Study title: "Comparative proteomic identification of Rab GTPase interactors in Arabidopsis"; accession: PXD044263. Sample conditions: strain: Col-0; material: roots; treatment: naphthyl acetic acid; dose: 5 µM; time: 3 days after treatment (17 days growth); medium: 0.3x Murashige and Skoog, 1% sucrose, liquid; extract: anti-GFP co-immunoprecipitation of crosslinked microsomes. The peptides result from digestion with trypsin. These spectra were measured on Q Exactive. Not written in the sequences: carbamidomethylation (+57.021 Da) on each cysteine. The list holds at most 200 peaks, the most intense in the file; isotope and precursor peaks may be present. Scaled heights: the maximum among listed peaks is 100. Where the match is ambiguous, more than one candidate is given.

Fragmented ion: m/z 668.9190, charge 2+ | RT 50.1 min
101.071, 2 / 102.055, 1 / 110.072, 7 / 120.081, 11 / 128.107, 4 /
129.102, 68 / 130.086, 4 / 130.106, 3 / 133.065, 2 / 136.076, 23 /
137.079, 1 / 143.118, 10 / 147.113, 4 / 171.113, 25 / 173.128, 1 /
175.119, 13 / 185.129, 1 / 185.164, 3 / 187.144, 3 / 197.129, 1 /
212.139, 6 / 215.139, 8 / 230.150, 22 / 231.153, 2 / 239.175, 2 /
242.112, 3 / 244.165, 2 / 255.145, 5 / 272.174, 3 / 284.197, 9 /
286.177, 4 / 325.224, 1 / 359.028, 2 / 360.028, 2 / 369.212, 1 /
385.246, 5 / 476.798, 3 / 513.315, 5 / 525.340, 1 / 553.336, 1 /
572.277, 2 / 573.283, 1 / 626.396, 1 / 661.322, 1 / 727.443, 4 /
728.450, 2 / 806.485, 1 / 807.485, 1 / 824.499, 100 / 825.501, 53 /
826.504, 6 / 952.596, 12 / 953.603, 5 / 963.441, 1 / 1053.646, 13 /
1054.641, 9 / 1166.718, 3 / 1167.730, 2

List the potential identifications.
VALTKPTLGLAPR
ID confidence: 99%

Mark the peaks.
a2 143.118; b2 171.113; y1 175.119; int(AL) 185.129; int(LT-28) 187.144; int(LT-18) 197.129; int(TK-18) 212.139; int(LT) 215.139; int(TK) 230.150; int(TK) iso1 231.153; y2-17 255.145; y2 272.174; b3 284.197; int(ALT) 286.177; int(PTLG) 369.212; b4 385.246; y9^2 476.798; y5 513.315; int(PTLGLA) 553.336; y6 626.396; y7 727.443; y7 iso1 728.450; y8-18 806.485; y8-18 iso1 807.485; y8 824.499; y8 iso1 825.501; y8 iso2 826.504; y9 952.596; y9 iso1 953.603; y10 1053.646; y10 iso1 1054.641; y11 1166.718; y11 iso1 1167.730

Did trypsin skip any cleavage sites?
No missed cleavages.

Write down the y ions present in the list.
y1, y2, y5, y6, y7, y8, y9, y10 and y11.